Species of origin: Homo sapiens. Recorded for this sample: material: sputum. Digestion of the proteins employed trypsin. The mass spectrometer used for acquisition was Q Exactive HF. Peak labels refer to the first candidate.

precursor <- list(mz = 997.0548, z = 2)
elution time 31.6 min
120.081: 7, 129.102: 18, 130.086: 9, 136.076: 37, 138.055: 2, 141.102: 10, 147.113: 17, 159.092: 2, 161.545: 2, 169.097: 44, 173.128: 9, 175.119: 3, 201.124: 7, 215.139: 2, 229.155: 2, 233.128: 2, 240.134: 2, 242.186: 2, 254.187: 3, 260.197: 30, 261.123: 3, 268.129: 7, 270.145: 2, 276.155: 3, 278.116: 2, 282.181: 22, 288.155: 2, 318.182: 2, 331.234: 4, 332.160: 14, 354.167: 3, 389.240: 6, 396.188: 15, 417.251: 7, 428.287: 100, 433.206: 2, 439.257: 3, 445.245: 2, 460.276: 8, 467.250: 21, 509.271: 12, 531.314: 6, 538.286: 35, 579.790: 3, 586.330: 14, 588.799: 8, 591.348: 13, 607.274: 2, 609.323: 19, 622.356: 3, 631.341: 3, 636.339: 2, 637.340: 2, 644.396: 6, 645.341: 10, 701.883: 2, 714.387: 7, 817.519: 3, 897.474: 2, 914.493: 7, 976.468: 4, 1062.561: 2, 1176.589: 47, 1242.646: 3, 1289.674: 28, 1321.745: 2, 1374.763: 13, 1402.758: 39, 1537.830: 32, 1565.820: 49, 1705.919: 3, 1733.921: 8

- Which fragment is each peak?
  147.113,y1
260.197,y2
331.234,y3
428.287,y4
591.348,y5
817.519,y7
1321.745,y11
201.124,b2
288.155,b3
914.493,b8
1176.589,b10
588.799,b10²⁺
1289.674,b11
645.341,b11²⁺
1402.758,b12
701.883,b12²⁺
1565.820,b13
1733.921,b15
129.102,y1-H2O
130.086,y1-NH3
242.186,y2-H2O
270.145,b3-H2O
897.474,b8-NH3
579.790,b10-H2O²⁺
636.339,b11-H2O²⁺
173.128,a2
1374.763,a12
1537.830,a13
1705.919,a15
141.102,PA-CO internal
169.097,PA internal
233.128,YP-CO internal
261.123,YP internal
282.181,PAI internal
332.160,YPA internal
445.245,LYPA internal
120.081,immonium F
136.076,immonium Y

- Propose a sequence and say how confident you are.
    SLSIDRLEFDLLYPAIK, 0.99

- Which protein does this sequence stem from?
  BPI fold-containing family B member 1 (BPIFB1, Q8TDL5), residues 224 to 240.